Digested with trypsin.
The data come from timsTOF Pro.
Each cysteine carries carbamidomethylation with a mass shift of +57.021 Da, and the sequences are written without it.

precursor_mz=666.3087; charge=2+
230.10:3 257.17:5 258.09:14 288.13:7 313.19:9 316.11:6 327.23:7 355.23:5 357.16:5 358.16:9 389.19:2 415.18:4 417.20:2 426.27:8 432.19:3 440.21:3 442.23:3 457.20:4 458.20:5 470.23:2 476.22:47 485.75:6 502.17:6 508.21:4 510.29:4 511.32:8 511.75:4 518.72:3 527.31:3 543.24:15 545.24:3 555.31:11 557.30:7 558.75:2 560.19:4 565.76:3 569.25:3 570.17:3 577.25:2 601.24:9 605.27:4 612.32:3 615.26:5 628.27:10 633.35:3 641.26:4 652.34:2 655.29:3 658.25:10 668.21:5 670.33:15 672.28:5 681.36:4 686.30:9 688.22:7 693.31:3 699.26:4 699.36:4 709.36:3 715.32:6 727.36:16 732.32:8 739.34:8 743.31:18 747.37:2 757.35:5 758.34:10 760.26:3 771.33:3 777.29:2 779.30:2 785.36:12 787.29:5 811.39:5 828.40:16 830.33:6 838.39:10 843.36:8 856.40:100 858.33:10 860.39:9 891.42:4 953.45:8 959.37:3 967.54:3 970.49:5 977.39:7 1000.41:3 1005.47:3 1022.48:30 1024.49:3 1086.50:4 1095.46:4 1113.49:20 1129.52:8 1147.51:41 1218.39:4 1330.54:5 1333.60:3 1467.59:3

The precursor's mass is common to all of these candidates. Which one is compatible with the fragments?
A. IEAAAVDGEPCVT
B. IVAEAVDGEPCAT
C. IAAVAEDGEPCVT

C, peptide IAAVAEDGEPCVT.

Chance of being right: 99%
Assigned peaks: 476.22 (y4) | 605.27 (y5) | 977.39 (y9) | 1147.51 (y11) | 355.23 (b4) | 426.27 (b5) | 555.31 (b6) | 670.33 (b7) | 727.36 (b8) | 856.40 (b9) | 953.45 (b10) | 1113.49 (b11) | 458.20 (y4-18) | 959.37 (y9-18) | 652.34 (b7-18) | 709.36 (b8-18) | 838.39 (b9-18) | 1095.46 (b11-18) | 699.36 (a8) | 828.40 (a9) | 313.19 (internal AAVA) | 316.11 (internal AED) | 357.16 (internal PCV) | 415.18 (internal VAED)